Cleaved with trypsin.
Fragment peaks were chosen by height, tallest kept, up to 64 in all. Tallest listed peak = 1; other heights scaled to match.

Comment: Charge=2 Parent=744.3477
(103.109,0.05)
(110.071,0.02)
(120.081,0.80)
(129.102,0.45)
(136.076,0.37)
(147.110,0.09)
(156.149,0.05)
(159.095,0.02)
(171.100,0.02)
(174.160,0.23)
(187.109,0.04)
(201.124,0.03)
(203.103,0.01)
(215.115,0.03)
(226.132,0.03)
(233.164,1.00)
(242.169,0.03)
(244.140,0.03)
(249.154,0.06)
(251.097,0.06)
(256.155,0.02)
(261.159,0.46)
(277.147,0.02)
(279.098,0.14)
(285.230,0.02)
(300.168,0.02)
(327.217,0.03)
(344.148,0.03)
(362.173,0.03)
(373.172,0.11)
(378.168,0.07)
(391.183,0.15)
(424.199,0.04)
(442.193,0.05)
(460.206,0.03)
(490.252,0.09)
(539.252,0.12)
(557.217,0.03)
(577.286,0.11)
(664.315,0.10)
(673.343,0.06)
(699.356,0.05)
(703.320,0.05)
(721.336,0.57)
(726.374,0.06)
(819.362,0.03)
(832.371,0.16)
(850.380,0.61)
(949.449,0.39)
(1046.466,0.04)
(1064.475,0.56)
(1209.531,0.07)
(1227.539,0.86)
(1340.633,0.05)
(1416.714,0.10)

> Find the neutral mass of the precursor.
Using (m/z − 1.00728) × 2, the mass is 1486.681 Da.

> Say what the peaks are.
120.081: immonium F | 129.102: y1-H2O+ | 136.076: immonium Y | 187.109: internal-SV | 233.164: a2+ | 261.159: b2+ | 279.098: internal-YD | 344.148: internal-DVE | 373.172: y3-H2O+ | 378.168: internal-YDV | 391.183: y3+ | 490.252: y4+ | 539.252: b4+ | 577.286: y5+ | 664.315: y6+ | 703.320: y7-H2O+ | 721.336: y7+ | 832.371: y8-H2O+ | 850.380: y8+ | 949.449: y9+ | 1046.466: y10-H2O+ | 1064.475: y10+ | 1209.531: y11-H2O+ | 1227.539: y11+ | 1340.633: y12+

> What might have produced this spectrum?
FLYDVEGSSVEDK
Confidence in the match: confident, 99%
Lower-ranked matches: none close

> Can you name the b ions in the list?
b2 and b4.

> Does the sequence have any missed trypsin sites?
None present.

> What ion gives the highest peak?
The peak at m/z 233.164 belongs to a2+, i.e. the first 2 residues (FL), charge 1+, minus CO.

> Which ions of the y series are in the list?
y3, y4, y5, y6, y7, y8, y9, y10, y11 and y12.